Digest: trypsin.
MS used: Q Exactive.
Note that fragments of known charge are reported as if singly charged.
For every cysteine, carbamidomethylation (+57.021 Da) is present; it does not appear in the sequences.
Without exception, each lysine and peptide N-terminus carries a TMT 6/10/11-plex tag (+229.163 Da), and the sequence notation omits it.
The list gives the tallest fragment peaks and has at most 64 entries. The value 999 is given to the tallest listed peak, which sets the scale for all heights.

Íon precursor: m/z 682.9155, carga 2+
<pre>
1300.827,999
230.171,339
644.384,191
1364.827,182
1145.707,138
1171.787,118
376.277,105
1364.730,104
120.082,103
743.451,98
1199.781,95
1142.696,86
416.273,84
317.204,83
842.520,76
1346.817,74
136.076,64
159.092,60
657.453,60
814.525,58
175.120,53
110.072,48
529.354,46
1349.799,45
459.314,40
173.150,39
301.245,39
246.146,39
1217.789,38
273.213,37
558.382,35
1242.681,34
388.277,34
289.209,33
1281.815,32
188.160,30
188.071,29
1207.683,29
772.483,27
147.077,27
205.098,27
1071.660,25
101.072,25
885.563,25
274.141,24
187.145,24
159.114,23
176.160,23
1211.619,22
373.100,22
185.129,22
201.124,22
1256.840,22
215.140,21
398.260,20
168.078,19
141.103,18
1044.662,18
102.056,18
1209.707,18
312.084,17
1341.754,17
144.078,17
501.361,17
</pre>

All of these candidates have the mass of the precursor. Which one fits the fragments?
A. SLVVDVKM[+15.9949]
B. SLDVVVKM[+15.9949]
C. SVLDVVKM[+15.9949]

The answer is C. Per candidate, the matched b and y ions number 5 for A, 5 for B and 7 for C.

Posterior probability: 0.99
Peak annotations:
317.204	b1
416.273	b2
529.354	b3
644.384	b4
743.451	b5
842.520	b6
1199.781	b7
102.056	y1-CH4SO
459.314	y2-CH4SO
558.382	y3-CH4SO
657.453	y4-CH4SO
772.483	y5-CH4SO
885.563	y6-CH4SO
398.260	b2-H2O
289.209	a1
388.277	a2
501.361	a3
814.525	a6
1171.787	a7
1364.827	p
230.171	whole tag